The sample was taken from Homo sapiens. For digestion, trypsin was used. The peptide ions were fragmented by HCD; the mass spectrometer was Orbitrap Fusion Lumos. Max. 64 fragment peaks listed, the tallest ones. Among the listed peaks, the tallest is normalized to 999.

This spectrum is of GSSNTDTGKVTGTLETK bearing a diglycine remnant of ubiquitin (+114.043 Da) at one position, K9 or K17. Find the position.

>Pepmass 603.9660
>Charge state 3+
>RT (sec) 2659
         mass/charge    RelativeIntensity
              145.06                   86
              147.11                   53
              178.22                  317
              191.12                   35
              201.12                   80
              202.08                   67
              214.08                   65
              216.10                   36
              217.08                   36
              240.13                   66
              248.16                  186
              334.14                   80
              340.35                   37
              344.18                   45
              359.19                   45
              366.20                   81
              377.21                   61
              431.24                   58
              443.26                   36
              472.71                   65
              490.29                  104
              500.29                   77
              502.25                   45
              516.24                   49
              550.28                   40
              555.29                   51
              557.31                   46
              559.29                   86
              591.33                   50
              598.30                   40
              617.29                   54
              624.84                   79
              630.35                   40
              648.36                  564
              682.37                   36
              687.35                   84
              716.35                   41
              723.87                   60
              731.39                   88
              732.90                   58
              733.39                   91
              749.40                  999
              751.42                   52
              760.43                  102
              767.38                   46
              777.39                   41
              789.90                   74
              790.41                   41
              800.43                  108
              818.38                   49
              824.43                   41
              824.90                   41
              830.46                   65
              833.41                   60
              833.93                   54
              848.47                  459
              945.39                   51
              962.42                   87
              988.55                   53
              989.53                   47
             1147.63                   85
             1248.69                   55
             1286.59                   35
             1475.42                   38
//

Result: site K9, GSSNTDTGK[GG]VTGTLETK. Judged by y6 at 648.36, y7 at 749.40 and y8 at 848.47, the fit is to K9 and not to K17.

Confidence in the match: secure, 99%
Matched peaks: 145.06 -> b2, 147.11 -> y1, 201.12 -> internal VT, 202.08 -> internal SN, 214.08 -> b3-18, 216.10 -> internal NT, 217.08 -> internal TD, 248.16 -> y2, 359.19 -> y3-18, 366.20 -> y7-18^2, 377.21 -> y3, 443.26 -> internal K[GG]VT, 472.71 -> b9-18^2, 490.29 -> y4, 516.24 -> internal DTGK[GG], 591.33 -> y5, 624.84 -> y11^2, 630.35 -> y6-18, 648.36 -> y6, 723.87 -> y13-18^2, 731.39 -> y7-18, 749.40 -> y7, 789.90 -> y14^2, 824.90 -> y15-17^2, 830.46 -> y8-18, 848.47 -> y8, 945.39 -> b9-17, 962.42 -> b9, 1147.63 -> y10, 1248.69 -> y11